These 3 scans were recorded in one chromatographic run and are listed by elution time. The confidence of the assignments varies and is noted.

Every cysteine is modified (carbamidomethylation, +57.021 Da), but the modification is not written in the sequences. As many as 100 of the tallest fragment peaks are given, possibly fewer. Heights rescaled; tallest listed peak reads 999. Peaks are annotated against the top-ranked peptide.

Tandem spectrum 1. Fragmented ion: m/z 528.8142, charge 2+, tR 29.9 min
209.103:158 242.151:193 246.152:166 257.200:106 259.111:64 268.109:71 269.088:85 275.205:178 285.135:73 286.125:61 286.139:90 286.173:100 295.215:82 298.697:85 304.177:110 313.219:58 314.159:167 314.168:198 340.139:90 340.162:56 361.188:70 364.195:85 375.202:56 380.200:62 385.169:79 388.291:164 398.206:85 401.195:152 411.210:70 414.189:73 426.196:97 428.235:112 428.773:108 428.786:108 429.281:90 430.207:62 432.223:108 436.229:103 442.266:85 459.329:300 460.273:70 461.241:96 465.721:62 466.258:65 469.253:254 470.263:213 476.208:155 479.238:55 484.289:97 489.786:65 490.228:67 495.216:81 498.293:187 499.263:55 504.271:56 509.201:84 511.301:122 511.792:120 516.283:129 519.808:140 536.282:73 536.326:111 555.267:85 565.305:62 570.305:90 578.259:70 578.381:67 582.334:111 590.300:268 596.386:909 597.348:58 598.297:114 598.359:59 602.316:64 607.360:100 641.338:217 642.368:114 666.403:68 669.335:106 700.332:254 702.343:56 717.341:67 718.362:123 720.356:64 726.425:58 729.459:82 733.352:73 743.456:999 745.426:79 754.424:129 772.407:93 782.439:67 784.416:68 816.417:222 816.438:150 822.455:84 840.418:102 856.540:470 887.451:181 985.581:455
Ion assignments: y2 = 275.205, y3 = 388.291, y4 = 459.329, y5 = 596.386, y5++ = 298.697, y6 = 743.456, y7 = 856.540, y7++ = 428.773, y8 = 985.581, b3 = 314.168, b4 = 461.241, b5 = 598.297, b6 = 669.335, y6-NH3 = 726.425, y8-H2O++ = 484.289, a3 = 286.173, a5 = 570.305, a6 = 641.338, parent-H2O++ = 519.808, internal IFHA = 469.253
Shortlist:
#1 AEIFHALKK (confidence 99%)
Error: +1.0 ppm
Backbone bonds with an ion: 7 of 8

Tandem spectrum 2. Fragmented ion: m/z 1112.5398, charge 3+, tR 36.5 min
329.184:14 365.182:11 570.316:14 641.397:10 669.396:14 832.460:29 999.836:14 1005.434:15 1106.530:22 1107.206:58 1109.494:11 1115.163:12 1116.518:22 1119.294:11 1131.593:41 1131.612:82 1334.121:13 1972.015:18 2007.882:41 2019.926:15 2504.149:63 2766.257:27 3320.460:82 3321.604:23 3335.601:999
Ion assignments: y23 = 2504.149, y24++ = 1334.121, y25 = 2766.257, b3 = 329.184, b6 = 570.316, b7 = 669.396, b8 = 832.460, y20-NH3++ = 1109.494, a7 = 641.397, parent-H2O+++ = 1106.530, parent = 3335.601
Shortlist:
#1 QLSAGIVYPN(deam)GYQSHAFTETCPGHSTLLTGK (confidence 40%)

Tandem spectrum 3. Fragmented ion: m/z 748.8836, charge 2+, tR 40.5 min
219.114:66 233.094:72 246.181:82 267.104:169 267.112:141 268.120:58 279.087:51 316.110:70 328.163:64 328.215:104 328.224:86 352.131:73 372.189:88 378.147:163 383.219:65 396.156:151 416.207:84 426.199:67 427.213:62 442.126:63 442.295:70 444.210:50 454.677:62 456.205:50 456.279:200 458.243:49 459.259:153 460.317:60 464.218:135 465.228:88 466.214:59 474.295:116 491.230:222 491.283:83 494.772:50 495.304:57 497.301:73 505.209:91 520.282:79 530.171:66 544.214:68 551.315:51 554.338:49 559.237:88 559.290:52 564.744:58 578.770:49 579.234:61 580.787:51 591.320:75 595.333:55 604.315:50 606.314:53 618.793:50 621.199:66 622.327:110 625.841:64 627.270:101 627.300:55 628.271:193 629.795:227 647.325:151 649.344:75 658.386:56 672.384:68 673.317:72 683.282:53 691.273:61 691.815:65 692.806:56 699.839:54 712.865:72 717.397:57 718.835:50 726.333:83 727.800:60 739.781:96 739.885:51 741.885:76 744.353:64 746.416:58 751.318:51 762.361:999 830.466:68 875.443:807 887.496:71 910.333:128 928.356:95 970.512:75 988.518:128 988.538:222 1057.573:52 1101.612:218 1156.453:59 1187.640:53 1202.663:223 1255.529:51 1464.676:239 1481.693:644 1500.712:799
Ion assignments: y7 = 647.325, y8 = 762.361, y9 = 875.443, y10 = 988.538, y10++ = 494.772, y11 = 1101.612, y11++ = 551.315, y12 = 1202.663, b3 = 396.156, b5 = 622.327, y8-H2O = 744.353, y10-H2O = 970.512, b3-H2O = 378.147, b4-H2O = 491.230, b5-H2O = 604.315, b6-H2O = 717.397, a2 = 267.112, parent-H2O++ = 739.885, internal TLL = 328.224
Shortlist:
#1 YMTLLLN(deam)GGTIDGK (confidence 90%)
Error: -4.4 ppm
Backbone bonds with an ion: 6 of 13

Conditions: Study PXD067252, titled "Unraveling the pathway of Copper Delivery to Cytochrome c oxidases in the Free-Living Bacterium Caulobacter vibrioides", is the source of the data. The specimen is from Caulobacter vibrioides NA1000. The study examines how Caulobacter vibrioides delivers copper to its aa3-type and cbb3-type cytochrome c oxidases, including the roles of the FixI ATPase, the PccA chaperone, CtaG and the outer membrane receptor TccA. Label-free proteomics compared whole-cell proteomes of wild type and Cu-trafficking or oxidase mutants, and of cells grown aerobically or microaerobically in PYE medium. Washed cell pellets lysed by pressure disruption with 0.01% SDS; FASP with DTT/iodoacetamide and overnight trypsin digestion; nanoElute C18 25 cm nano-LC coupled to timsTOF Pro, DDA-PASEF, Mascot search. Sample details: strain: NA1000; material: whole cells. enzyme=trypsin. Acquired on timsTOF Pro.